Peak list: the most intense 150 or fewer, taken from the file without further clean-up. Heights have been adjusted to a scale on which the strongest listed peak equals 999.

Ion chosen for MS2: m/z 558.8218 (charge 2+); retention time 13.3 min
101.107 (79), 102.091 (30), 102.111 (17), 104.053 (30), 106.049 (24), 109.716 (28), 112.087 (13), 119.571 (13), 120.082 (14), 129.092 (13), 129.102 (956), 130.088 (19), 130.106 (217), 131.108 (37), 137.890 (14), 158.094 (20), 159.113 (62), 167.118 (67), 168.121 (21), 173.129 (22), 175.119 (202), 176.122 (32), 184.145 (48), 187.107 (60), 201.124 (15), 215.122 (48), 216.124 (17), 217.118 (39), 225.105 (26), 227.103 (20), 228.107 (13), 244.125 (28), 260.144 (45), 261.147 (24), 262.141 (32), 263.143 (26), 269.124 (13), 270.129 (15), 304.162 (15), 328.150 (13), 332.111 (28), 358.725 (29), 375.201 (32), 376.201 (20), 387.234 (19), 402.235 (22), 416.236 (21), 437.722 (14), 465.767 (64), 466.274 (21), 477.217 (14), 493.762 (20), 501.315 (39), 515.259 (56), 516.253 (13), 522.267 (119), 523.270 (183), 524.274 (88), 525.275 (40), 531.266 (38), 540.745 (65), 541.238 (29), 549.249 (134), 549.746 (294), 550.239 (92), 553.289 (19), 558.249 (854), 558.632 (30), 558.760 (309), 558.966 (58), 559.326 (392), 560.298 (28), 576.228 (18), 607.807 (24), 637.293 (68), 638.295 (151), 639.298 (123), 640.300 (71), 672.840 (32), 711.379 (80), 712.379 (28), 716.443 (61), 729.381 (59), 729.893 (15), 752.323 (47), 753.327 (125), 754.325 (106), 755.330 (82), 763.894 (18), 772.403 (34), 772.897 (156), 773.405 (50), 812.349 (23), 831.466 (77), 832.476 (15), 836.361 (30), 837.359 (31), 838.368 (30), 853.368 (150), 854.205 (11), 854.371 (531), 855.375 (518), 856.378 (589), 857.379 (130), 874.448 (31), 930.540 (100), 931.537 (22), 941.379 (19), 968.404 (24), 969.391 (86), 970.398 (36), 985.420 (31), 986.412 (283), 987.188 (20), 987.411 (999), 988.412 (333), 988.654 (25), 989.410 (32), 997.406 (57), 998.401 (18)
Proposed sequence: SVVDSKLVNR [90%]
Modified residues: none
Calculated mass: 1115.6299 Da
Precursor mass error: -0.7 ppm
Bond coverage: 5 of 9
Observed mass: 1115.629 Da
Ion assignments:
101.107 → Imm-K
102.111 → Imm-K isotope
112.087 → Imm-R-NH3
158.094 → y1-NH3
159.113 → a2
175.119 → y1
176.122 → y1 isotope
187.107 → b2
358.725 → y6++
416.236 → y7++
465.767 → y8++
501.315 → y4
716.443 → y6
831.466 → y7
832.476 → y7 isotope
930.540 → y8
931.537 → y8 isotope

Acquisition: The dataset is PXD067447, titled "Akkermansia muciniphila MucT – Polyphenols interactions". Organism: Akkermansia muciniphila ATCC BAA-835. Experimental condition: strain: MucT (ATCC BAA-835); material: cells; medium: basal medium; treatment: vehicle control; time: 12 h. Enzyme: trypsin. Run on Orbitrap Exploris 480, fragmented with HCD.